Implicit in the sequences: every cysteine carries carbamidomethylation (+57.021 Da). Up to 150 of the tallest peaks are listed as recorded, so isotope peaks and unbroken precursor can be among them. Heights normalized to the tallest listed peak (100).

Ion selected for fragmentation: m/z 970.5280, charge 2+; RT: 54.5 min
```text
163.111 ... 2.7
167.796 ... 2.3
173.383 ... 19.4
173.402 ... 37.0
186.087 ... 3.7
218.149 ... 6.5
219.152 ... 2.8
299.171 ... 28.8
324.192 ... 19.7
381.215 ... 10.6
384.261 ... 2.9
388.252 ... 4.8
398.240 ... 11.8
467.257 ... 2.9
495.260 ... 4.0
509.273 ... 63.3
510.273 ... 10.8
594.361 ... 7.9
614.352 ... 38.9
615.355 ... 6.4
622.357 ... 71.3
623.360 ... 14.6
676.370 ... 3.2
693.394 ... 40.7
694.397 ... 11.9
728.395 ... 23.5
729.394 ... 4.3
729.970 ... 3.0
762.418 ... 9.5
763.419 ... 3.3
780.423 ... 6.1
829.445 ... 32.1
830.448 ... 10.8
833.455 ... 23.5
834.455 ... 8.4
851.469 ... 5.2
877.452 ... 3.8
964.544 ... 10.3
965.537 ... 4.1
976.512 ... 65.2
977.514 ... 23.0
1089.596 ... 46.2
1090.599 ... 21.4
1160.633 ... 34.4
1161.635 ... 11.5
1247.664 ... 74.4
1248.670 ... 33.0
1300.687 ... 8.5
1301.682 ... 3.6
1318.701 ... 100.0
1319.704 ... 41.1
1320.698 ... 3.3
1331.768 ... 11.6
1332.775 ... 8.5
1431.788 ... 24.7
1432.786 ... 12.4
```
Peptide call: [Gln->pyro-Glu]-QVLGQIASALFTNPEGLAK
Confidence: confident
Other candidates: none found
Chemical formula: C88H142N22O27
Calculated monoisotopic mass: 1939.0415 Da
Share of listed intensity explained: 90%
Bonds covered: 13 of 18
Order taken from the database: Q1-L3, P14-E15, G16-L17, A18-K19
Matched peaks:
1318.701,y13
1247.664,y12
622.357,b6
976.512,y9
509.273,b5
1089.596,y10
1319.704,y13 13C
693.394,b7
614.352,y6
1160.633,y11
1248.670,y12 13C
829.445,y8
299.171,internal LGQ
1431.788,y14
833.455,b9-18
728.395,y7
977.514,y9 13C
1090.599,y10 13C
324.192,b3
623.360,b6 13C
1432.786,y14 13C
694.397,b7 13C
398.240,internal VLGQ
1161.635,y11 13C
830.448,y8 13C
510.273,b5 13C
381.215,b4
964.544,b10
762.418,b8-18
1300.687,y13-18
834.455,b9-18 13C
594.361,a6
218.149,y2
615.355,y6 13C
780.423,b8
851.469,b9
388.252,y4
729.394,y7 13C
186.087,internal GQ
1301.682,y13-18 13C
763.419,b8-18 13C
1320.698,y13 13C2
676.370,b7-17

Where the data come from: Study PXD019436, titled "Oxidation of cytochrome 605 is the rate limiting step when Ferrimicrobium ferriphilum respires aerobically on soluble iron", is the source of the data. Organism(s): Ferrimicrobium acidiphilum DSM 19497. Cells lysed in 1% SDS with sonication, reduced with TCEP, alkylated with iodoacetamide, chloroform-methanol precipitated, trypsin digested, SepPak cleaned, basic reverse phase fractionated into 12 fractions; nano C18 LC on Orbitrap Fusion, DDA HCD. Recorded for this sample: run type: fraction series; strain: DSM 19497; material: cells; fraction: basic reverse phase fraction 06. Digestion of the proteins employed trypsin. MS2 spectra: HCD, acquired on Orbitrap Fusion.